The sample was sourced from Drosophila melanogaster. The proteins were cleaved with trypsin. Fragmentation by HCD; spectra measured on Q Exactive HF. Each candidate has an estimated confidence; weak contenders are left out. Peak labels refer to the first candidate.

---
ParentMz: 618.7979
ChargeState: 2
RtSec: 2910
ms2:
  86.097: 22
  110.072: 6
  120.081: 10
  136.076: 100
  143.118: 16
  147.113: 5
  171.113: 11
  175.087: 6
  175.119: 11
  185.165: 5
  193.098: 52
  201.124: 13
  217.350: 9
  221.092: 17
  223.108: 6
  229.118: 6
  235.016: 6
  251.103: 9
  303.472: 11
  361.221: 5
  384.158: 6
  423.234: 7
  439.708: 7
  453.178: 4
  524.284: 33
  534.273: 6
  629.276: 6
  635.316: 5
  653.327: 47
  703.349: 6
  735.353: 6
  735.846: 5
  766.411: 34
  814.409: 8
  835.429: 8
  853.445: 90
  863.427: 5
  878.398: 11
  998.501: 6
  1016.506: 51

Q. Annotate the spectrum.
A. 175.119 = y1, 423.234 = y3, 524.284 = y4, 653.327 = y5, 766.411 = y6, 853.445 = y7, 1016.506 = y8, 221.092 = b2, 384.158 = b3, 635.316 = y5-H2O, 835.429 = y7-H2O, 998.501 = y8-H2O, 453.178 = b4-H2O, 193.098 = a2, 201.124 = int. SL, 223.108 = int. YS-CO, 251.103 = int. YS, 86.097 = L/I immonium, 120.081 = F immonium, 136.076 = Y immonium

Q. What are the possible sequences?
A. GYYSLETFTR
Certainty: 99%

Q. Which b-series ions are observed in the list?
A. b2 and b3.

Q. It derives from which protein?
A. Serine/threonine-protein phosphatase 6 catalytic subunit (PpV, Q27884), residues 84 to 93.

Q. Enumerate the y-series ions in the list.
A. y1, y3, y4, y5, y6, y7 and y8.

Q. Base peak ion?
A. Ion: Y immonium. m/z: 136.076. Corresponds to the immonium ion of tyrosine.